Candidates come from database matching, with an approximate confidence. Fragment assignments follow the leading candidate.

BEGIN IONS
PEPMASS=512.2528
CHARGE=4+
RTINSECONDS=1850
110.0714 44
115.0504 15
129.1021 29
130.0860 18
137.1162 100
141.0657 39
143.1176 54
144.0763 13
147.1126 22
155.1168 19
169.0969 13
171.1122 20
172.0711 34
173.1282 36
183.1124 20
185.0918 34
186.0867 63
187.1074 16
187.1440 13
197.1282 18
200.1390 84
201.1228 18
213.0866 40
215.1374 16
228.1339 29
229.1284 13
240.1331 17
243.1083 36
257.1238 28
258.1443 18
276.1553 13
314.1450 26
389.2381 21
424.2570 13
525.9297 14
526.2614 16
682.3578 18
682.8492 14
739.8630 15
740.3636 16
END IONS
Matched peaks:
m/z 147.1126: y1 +K
m/z 276.1553: y2 +E
m/z 389.2381: y3 +L
m/z 682.3578: y12++
m/z 739.8630: y13++ +D
m/z 525.9297: y14+++ +P
m/z 115.0504: b2 +GG
m/z 186.0867: b3 +A
m/z 257.1238: b4 +A
m/z 129.1021: y1-H2O
m/z 130.0860: y1-NH3
m/z 258.1443: y2-H2O
m/z 229.1284: a4
m/z 110.0714: H immonium
m/z 526.2614: y14+++ 13C
m/z 740.3636: y13++ 13C
Possible peptides:
  GGAAVDPDSGLEH(+57.02)SAHVLEK: 10%
  GGAAVDPDSGLEHSAH(+57.02)VLEK: 10%
  GGAAVDPDSGLE(+57.02)HSAHVLEK: 5%
These differ only in where the modification sits.
Neutral mass: 2044.982 Da

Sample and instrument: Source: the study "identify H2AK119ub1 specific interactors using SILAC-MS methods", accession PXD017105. Derived from Homo sapiens. Conditions of this sample: strain: HEK293T; material: nuclear extract pull-down; extract: mononucleosome pull-down, in-gel digest; bait: H2AK119ub1 mononucleosome and unmodified H2A mononucleosome mixed. The digesting enzyme was trypsin. MS/MS on Q Exactive, fragmentation by HCD.